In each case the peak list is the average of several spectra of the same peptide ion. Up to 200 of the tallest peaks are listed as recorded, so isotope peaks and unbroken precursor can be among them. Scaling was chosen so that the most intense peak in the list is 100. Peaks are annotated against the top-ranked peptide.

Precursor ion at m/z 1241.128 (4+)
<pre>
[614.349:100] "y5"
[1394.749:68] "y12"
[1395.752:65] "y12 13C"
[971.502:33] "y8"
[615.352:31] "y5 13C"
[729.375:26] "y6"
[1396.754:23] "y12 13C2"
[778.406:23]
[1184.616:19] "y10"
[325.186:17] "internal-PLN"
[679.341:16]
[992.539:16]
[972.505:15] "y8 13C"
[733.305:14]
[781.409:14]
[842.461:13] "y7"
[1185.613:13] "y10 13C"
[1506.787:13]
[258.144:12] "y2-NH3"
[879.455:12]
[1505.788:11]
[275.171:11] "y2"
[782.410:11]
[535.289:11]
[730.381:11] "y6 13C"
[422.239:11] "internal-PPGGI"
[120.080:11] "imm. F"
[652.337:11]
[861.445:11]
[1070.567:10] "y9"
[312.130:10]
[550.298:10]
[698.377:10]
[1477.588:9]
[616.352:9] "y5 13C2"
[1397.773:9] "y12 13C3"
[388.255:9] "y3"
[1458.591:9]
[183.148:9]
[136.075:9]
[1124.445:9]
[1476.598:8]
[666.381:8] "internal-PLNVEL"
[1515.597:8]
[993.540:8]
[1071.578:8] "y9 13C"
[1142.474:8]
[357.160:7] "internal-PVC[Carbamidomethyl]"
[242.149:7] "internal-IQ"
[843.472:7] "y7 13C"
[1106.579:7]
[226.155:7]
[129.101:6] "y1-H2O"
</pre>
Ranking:
1. FAGSM[Oxidation]FGSVALGPVC[Carbamidomethyl]PTVC[Carbamidomethyl]PPGGIHQVTVNESLLAPLNVELDPEIQK - weak

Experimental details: The sample was sourced from Homo sapiens. Fragmentation = HCD.